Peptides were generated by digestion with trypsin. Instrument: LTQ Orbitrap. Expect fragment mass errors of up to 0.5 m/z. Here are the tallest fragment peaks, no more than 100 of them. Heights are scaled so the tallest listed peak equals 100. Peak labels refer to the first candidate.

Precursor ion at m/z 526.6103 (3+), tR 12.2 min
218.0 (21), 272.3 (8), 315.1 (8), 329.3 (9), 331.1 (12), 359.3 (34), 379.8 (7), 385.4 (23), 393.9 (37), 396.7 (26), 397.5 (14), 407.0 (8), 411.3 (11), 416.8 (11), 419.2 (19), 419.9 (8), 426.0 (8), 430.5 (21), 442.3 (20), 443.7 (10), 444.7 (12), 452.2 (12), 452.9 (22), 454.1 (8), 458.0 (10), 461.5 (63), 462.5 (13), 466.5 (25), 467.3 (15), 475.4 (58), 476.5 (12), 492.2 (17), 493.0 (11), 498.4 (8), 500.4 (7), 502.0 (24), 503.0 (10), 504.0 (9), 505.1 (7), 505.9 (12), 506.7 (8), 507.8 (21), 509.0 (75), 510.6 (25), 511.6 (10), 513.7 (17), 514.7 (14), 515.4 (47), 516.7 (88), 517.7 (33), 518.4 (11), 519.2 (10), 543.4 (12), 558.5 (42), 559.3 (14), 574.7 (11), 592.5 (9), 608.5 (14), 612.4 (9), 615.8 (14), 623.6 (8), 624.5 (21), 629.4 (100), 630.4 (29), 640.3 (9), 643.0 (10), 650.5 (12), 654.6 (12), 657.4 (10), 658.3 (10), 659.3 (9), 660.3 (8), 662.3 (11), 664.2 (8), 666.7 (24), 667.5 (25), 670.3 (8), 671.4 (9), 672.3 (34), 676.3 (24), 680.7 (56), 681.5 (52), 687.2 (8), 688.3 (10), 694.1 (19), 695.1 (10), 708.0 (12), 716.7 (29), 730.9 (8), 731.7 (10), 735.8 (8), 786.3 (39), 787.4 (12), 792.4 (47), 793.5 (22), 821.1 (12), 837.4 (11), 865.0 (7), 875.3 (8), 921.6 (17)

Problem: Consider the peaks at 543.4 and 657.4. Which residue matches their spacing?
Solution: Here the gap is 114.0, a match for asparagine (N) with its residue mass of 114.0.

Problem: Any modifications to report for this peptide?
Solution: Modifications to report: none.

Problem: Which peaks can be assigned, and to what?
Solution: {"218.0": "y2", "331.1": "y3", "430.5": "y4", "558.5": "y5", "629.4": "y6", "792.4": "y7", "396.7": "y7 2+", "921.6": "y8", "461.5": "y8 2+", "518.4": "y9 2+", "543.4": "b5", "272.3": "b5 2+", "657.4": "b6", "329.3": "b6 2+", "786.3": "b7", "393.9": "b7 2+", "475.4": "b8 2+", "574.7": "b10 2+", "624.5": "b11 2+", "680.7": "b12 2+", "716.7": "b13 2+", "559.3": "y5 M+1", "630.4": "y6 M+1", "787.4": "b7 M+1", "793.5": "y7 M+1"}

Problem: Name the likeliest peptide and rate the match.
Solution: VKDEANEYAQVLAK (almost certain, 99%)